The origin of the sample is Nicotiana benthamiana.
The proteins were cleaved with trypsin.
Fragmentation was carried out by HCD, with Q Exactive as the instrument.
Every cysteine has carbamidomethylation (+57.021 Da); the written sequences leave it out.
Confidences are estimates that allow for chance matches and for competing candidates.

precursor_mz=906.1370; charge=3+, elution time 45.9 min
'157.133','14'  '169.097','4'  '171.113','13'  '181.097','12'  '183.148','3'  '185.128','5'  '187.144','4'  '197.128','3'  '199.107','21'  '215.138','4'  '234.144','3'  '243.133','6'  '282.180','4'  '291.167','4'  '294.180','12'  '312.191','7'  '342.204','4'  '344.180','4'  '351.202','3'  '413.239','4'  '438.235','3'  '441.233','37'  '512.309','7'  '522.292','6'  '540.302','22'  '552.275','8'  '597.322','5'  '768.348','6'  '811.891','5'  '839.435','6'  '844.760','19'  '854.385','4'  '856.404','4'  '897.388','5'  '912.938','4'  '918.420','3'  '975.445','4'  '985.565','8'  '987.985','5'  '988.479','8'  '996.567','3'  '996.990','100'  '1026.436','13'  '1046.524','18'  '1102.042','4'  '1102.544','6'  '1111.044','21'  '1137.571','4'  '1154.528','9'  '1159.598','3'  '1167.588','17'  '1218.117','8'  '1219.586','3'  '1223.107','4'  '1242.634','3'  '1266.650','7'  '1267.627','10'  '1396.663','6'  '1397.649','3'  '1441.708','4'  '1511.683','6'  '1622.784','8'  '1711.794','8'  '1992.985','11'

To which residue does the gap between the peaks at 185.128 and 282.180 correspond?
The gap amounts to 97.052; the matching residue is proline (P) at residue mass 97.053.

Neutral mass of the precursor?
From (m/z − 1.00728) × 3 we get 2715.389 Da.

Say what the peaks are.
234.144 y2 +SK; 291.167 y3 +G; 438.235 y4 +F; 552.275 y5 +N; 768.348 y7 +TD; 897.388 y8 +E; 1026.436 y9 +E; 1154.528 y10 +K; 1267.627 y11 +L; 1396.663 y12 +E; 1511.683 y13 +D; 1711.794 y15 +SL; 856.404 y15++; 912.938 y16++ +L; 1992.985 y18 +PA; 996.990 y18++; 1046.524 y19++ +V; 1111.044 y20++ +E; 1167.588 y21++ +I; 1218.117 y22++ +T; 1266.650 y23++ +P; 844.760 y23+++; 185.128 b2 +AI; 282.180 b3 +P; 987.985 y18-H2O++; 988.479 y18-NH3++; 1102.042 y20-H2O++; 1102.544 y20-NH3++; 157.133 a2; 169.097 int PA; 171.113 int PT-CO; 181.097 int PT-H2O; 187.144 int TI-CO; 197.128 int VP; 199.107 int PT; 215.138 int TI; 243.133 int IE; 294.180 int IPT-H2O; 312.191 int IPT; 342.204 int IEV; 344.180 int TIE; 441.233 int PTIE; 540.302 int PTIEV; 597.322 int PALSLD

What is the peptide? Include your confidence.
AIPTIEVPALSLDELKEETDNFGSK 99%